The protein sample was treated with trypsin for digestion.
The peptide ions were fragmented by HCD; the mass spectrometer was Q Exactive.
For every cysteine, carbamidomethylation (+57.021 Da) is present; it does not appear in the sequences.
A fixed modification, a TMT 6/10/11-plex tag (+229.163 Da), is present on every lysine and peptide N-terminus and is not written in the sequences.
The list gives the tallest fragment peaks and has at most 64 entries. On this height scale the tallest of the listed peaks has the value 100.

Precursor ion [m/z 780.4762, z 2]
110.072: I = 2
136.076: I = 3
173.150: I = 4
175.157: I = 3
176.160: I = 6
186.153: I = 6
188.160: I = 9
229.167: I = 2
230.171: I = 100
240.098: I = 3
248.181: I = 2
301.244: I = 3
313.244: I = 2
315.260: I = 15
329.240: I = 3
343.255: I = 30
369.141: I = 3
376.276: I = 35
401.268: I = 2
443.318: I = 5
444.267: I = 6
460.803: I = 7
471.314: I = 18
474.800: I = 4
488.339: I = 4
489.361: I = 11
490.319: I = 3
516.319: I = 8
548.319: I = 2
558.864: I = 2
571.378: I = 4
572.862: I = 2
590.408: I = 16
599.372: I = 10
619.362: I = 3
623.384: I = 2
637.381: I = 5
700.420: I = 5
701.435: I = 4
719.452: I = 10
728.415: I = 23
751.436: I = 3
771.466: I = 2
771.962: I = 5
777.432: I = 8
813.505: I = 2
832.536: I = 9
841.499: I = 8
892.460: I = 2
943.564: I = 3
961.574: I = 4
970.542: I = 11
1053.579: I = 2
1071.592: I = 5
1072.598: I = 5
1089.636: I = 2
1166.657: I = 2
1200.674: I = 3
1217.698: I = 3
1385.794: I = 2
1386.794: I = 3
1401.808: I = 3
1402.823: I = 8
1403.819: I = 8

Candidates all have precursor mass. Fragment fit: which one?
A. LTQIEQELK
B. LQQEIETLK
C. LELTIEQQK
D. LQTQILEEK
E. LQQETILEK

Best fit: B

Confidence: very high
Peak annotations: 376.276 = y1+ +K; 489.361 = y2+ +L; 590.408 = y3+ +T; 719.452 = y4+ +E; 832.536 = y5+ +I; 961.574 = y6+ +E; 1089.636 = y7+ +Q; 1217.698 = y8+ +Q; 343.255 = b1+ +L; 471.314 = b2+ +Q; 599.372 = b3+ +Q; 728.415 = b4+ +E; 841.499 = b5+ +I; 970.542 = b6+ +E; 1071.592 = b7+ +T; 701.435 = y4-H2O+; 943.564 = y6-H2O+; 1200.674 = y8-NH3+; 1053.579 = b7-H2O+; 1166.657 = b8-H2O+; 315.260 = a1+; 443.318 = a2+; 571.378 = a3+; 700.420 = a4+; 813.505 = a5+; 771.466 = precursor-H2O++; 771.962 = precursor-NH3++; 230.171 = intact tag; 1072.598 = b7+ isotope